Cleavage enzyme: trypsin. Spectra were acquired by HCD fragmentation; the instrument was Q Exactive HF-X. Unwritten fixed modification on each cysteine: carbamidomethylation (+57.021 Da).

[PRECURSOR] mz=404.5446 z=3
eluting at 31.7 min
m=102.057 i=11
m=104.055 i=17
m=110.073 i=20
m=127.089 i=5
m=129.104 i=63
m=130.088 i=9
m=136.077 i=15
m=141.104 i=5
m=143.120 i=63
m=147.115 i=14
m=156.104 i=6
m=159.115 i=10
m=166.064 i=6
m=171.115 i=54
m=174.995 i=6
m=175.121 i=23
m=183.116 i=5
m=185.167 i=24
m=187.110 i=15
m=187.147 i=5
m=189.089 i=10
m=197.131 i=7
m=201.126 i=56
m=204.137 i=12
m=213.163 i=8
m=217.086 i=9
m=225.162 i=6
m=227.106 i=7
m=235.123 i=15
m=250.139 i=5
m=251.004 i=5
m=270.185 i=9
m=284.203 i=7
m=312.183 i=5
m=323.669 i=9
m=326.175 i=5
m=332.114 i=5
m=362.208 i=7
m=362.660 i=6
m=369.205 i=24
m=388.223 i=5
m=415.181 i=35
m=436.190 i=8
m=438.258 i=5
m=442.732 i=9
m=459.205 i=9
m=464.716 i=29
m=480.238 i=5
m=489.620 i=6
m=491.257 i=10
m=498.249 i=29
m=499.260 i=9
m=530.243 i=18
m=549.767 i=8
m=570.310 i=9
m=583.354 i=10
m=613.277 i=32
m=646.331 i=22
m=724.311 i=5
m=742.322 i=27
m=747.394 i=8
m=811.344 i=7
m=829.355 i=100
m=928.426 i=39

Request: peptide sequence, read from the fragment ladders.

The precursor, m/z 404.5446 with charge state 3+, has neutral mass 1210.612 Da.

y ions, from the C-terminus, starting at water plus a proton (19.018):
y1 175.121: +156.103 = R
y2 312.183: +137.062 = H
y3 369.205: +57.022 = G
y4 498.249: +129.044 = E
y5 613.277: +115.028 = D
y6 742.322: +129.045 = E
y7 829.355: +87.033 = S
y8 928.426: +99.071 = V
The gap from the last y ion to the whole peptide (MH+) is 283.19, which corresponds to a stretch that the mass alone does not identify

The b-ion series, read from the N-terminus, with a start of 1.007 (one proton):
b2 171.115: +170.108 = tentatively A + V, or G + L/I, order unknown
b3 284.203: +113.088 = L/I

These steps get as far as [170.108]LVSEDEGHR, leaving the gaps open. Leu and Ile weigh the same, so both are written L.

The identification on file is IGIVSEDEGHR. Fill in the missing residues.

170.108: IG, 170.106 by calculation
The peptide's calculated mass is 1210.594 Da.

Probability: 99%
Annotation: imm(E) = 102.057, imm(H) = 110.073, a2 = 143.120, VS-CO internal = 159.115, b2 = 171.115, y1 = 175.121, IV-CO internal = 185.167, VS internal = 187.110, SE-CO internal = 189.089, IV internal = 213.163, SE internal = 217.086, GIV internal = 270.185, b3 = 284.203, y2 = 312.183, SED internal = 332.114, y6-H2O²⁺ = 362.660, y3 = 369.205, y7²⁺ = 415.181, y8²⁺ = 464.716, y4-H2O = 480.238, y4 = 498.249, y10²⁺ = 549.767, y5 = 613.277, y6-H2O = 724.311, y6 = 742.322, y7-H2O = 811.344, y7 = 829.355, y8 = 928.426